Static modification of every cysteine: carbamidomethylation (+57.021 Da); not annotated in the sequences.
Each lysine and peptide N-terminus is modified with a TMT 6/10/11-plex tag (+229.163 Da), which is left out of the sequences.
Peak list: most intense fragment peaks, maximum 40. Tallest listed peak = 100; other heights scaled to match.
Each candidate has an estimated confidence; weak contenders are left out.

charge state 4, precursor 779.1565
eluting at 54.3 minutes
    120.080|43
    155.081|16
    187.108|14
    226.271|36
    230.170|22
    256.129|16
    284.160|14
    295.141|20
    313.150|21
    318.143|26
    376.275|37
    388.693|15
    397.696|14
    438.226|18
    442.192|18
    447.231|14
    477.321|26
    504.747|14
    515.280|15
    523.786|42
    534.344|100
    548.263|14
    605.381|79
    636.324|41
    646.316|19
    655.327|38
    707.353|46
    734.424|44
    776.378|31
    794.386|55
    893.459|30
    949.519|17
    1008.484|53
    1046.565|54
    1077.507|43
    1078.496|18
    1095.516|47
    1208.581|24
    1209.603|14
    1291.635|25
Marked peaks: 120.08 [imm. F] | 155.08 [internal GP] | 187.11 [internal SV] | 230.17 [tag ion] | 256.13 [internal TGP] | 295.14 [internal PSQ-H2O] | 313.15 [internal PSQ] | 376.28 [y1] | 442.19 [internal PSQE] | 477.32 [y2] | 515.28 [y8-NH3++] | 523.79 [y8++] | 534.34 [y3] | 605.38 [y4] | 636.32 [b3] | 707.35 [b4] | 734.42 [y5] | 776.38 [b5-H2O] | 794.39 [b5] | 893.46 [b6] | 949.52 [y7] | 1008.48 [b7] | 1046.57 [y8] | 1077.51 [b8-H2O] | 1078.50 [b8-NH3] | 1095.52 [b8] | 1291.64 [b10-H2O]
Peptide call: NYEASVDSLTFSVVTGPAPSQEAGTK (prob. 99%)
PTMs: only the fixed ones; Calculated mass: 3112.5970 Da; Cleavages seen: 13 of 25; Protein match: Protein-glutamine gamma-glutamyltransferase 2 (TGM2, P21980); Position in protein: 49-74; Measured neutral mass: 3112.597 Da

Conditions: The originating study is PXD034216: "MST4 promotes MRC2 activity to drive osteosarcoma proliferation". The analysed material came from Homo sapiens. Sample details: strain: SaOS-2; material: osteosarcoma cells; tmt mix: MST4 overexpression and empty vector control, three replicates each. The peptides result from digestion with trypsin. Acquisition details: instrument Orbitrap Fusion, fragmentation HCD.